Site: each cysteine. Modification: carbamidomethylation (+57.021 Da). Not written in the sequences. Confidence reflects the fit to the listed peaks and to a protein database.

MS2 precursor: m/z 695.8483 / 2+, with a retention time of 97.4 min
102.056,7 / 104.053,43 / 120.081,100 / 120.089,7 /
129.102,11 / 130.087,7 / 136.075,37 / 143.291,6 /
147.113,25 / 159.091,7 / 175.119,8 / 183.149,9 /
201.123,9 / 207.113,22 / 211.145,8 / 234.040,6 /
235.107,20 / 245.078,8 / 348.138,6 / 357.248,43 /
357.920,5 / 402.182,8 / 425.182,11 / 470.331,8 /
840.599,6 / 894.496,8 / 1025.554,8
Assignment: FSMMNYFLPLK [0.99]
Modifications: none
Calculated monoisotopic mass: 1389.6825 Da
Mass error: -0.3 ppm
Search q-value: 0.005
Cleavage: one end was not made by the enzyme
Assigned peaks: 104.053 immonium M; 120.081 immonium F; 129.102 y1-H2O+; 130.087 y1-NH3+; 136.075 immonium Y; 147.113 y1+; 183.149 internal LP-CO; 207.113 a2+; 211.145 internal LP; 235.107 b2+; 348.138 b3-H2O+; 357.248 y3+; 425.182 internal NYF; 470.331 y4+; 894.496 y7+; 1025.554 y8+

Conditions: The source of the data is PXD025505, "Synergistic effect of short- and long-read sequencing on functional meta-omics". Proteins co-extracted from frozen feces (Qiagen AllPrep, APP buffer precipitation); 1 µg run into one SDS gel band, in-gel reduction, alkylation and trypsin digestion; nanoLC-MS/MS with a 120 min gradient on a Q Exactive HF, data-dependent top-10. Sample conditions: organism: human gut metagenome; material: feces; clinical group: healthy; extract: protein fraction from sequential DNA/RNA/protein extraction, in-gel tryptic digest. Proteins were digested with trypsin. Acquisition instrument: Q Exactive HF.